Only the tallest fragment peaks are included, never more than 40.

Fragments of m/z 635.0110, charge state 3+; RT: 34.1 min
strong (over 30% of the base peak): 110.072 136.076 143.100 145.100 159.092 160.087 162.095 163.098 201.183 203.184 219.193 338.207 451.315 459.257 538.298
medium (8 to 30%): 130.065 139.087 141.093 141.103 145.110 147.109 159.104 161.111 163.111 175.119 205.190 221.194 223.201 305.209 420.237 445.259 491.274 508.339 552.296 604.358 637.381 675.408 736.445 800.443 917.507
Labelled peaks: 451.315 -> y1 +K(itraq8); 508.339 -> y2 +G; 637.381 -> y3 +E; 800.443 -> y4 +Y; 675.408 -> b3 +(itraq8)-RVD; 338.207 -> b3^2; 917.507 -> b5 +QN; 459.257 -> b5^2; 552.296 -> b6^2 +W; 136.076 -> immonium Y; 159.092 -> immonium W; 305.209 -> tag ion
Peptide call: (itraq8)-RVDQNWYEGK(itraq8) [0.99]
Formula: C71[13C]14H131N23[15N]2O24; Theoretical neutral mass: 1902.0209 Da; Precursor mass error: -5.1 ppm; Explained intensity: 32%; Bond coverage: 6 of 9; From protein: Sorbin and SH3 domain-containing protein 2 (SORBS2, O94875); Position in protein: 970-979; Species: Homo sapiens; Residues whose order the peaks leave open: R1-D3, Q4-N5

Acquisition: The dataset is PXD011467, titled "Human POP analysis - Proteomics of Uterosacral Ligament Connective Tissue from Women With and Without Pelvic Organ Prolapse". Taxon: Homo sapiens. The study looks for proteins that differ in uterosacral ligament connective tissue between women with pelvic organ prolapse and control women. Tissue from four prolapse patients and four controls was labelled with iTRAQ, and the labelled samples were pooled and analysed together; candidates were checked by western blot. Sample details: material: uterosacral ligament connective tissue. The protein sample was treated with trypsin for digestion. Instrument = Q Exactive.